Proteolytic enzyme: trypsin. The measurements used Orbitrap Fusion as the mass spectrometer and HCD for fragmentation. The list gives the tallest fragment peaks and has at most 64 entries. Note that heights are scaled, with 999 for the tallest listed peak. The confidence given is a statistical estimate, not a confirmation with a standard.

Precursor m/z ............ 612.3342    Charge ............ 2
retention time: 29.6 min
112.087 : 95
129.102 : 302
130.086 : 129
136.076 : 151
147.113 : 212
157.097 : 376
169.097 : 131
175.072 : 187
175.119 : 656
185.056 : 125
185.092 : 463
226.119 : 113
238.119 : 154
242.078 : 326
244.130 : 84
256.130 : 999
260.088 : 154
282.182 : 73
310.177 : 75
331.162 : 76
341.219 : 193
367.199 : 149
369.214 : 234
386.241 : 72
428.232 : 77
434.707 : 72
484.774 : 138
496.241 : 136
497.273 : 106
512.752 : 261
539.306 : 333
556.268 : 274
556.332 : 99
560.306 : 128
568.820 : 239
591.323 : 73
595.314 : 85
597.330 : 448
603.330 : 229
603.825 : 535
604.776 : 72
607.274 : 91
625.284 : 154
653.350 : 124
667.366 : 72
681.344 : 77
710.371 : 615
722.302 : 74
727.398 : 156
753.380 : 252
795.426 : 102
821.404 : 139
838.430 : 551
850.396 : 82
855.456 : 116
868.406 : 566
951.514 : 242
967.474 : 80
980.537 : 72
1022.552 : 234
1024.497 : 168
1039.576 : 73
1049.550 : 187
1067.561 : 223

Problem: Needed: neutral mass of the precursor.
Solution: Applying (m/z − 1.00728) × 2 yields 1222.654 Da.

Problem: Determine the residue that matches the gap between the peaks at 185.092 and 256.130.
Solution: The spacing of 71.038 matches alanine (A), whose residue mass is 71.037.

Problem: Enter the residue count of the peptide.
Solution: The peptide is 11 residues long.

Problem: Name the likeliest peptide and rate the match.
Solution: SPALQGNPQRR (confidence 99%)

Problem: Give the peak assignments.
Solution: 175.119 (y1) | 556.332 (y4) | 727.398 (y6) | 855.456 (y7) | 428.232 (y7 2+) | 484.774 (y8 2+) | 1039.576 (y9) | 568.820 (y10 2+) | 185.092 (b2) | 256.130 (b3) | 369.214 (b4) | 497.273 (b5) | 1049.550 (b10) | 539.306 (y4-NH3) | 653.350 (y5-NH3) | 710.371 (y6-NH3) | 838.430 (y7-NH3) | 951.514 (y8-NH3) | 1022.552 (y9-NH3) | 560.306 (y10-NH3 2+) | 238.119 (b3-H2O) | 157.097 (a2) | 341.219 (a4) | 603.330 (precursor-H2O 2+) | 603.825 (precursor-NH3 2+) | 169.097 (int. PA) | 226.119 (int. PQ) | 282.182 (int. PAL) | 112.087 (imm. R-NH3)